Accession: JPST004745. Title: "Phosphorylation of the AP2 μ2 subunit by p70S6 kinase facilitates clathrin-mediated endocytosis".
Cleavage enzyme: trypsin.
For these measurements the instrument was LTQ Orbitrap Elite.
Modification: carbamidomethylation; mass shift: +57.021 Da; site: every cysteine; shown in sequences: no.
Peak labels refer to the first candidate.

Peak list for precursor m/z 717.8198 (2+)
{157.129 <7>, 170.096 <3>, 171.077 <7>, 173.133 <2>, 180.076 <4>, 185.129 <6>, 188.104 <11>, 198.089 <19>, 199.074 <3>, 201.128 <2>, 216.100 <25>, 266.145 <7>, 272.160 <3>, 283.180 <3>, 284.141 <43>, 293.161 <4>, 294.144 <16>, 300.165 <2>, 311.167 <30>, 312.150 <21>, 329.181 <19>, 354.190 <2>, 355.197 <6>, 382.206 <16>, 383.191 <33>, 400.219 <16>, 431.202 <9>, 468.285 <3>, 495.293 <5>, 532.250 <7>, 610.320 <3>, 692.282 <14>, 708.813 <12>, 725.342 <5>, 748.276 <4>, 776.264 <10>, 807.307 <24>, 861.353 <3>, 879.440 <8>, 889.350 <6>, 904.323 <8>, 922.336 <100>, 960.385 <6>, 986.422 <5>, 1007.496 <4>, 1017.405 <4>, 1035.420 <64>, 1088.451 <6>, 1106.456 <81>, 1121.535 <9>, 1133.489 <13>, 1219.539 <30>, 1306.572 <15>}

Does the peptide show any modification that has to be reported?
Nope.

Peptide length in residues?
The peptide has 12 residues.

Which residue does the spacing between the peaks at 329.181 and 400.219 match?
Observed 71.038, residue mass 71.037, matched to alanine (A).

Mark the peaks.
431.202: y3 +FHQ | 532.250: y4 +T | 692.282: y5 +C | 807.307: y6 +D | 922.336: y7 +D | 1035.420: y8 +I | 1106.456: y9 +A | 1219.539: y10 +I | 1306.572: y11 +S | 216.100: b2 +QS | 329.181: b3 +I | 400.219: b4 +A | 904.323: y7-H2O | 1017.405: y8-H2O | 1088.451: y9-H2O | 198.089: b2-H2O | 199.074: b2-NH3 | 311.167: b3-H2O | 382.206: b4-H2O | 383.191: b4-NH3 | 495.293: b5-H2O | 610.320: b6-H2O | 725.342: b7-H2O | 986.422: b9-H2O | 1133.489: b10-H2O | 188.104: a2 | 708.813: precursor-H2O²⁺ | 185.129: IA internal | 272.160: SIA internal

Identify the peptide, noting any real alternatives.
QSIAIDDCTFHQ 99%

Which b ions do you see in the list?
b2, b3 and b4.

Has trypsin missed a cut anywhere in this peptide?
None were missed.

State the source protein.
AP-2 complex subunit mu (Ap2m1, P84092, Rattus norvegicus), residues 239 to 250.

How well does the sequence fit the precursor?
Calculation gives m/z 717.8195, hence an error of +0.4 ppm.